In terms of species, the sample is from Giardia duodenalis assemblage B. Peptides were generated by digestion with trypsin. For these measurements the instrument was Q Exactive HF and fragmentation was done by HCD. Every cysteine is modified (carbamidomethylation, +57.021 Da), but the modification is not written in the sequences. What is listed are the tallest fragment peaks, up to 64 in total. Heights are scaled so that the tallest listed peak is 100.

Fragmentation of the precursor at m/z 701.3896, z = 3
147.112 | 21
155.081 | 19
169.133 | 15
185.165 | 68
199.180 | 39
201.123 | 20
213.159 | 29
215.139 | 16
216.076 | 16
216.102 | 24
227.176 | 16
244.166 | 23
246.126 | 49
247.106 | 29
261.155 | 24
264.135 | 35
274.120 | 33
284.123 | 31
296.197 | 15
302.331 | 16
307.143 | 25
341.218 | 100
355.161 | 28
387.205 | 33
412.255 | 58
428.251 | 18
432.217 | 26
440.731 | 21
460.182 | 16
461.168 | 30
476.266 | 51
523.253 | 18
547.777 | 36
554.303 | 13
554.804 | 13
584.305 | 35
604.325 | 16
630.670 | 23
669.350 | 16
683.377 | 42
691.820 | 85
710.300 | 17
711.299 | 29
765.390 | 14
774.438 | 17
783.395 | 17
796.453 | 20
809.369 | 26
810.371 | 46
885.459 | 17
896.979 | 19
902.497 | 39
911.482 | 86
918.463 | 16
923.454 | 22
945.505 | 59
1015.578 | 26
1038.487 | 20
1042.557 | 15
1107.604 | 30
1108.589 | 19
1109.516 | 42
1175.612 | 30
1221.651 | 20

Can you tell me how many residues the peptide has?
Peptide length = 21 residues.

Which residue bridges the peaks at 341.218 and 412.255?
gap=71.037; residue=alanine (A); residue mass=71.037

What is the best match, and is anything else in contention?
VLPGEASVKNPVDIVGDAPPK
Confidence in the match: 0.99

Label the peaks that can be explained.
147.112 → y1
185.165 → a2
213.159 → b2
244.166 → y2
284.123 → internal PGE
341.218 → y3
355.161 → internal PGEA
412.255 → y4
554.303 → y11++
554.804 → y11++ isotope
584.305 → y6
630.670 → y19+++
683.377 → y7
796.453 → y8
896.979 → y18++
911.482 → y9
945.505 → y19++
1107.604 → y11
1221.651 → y12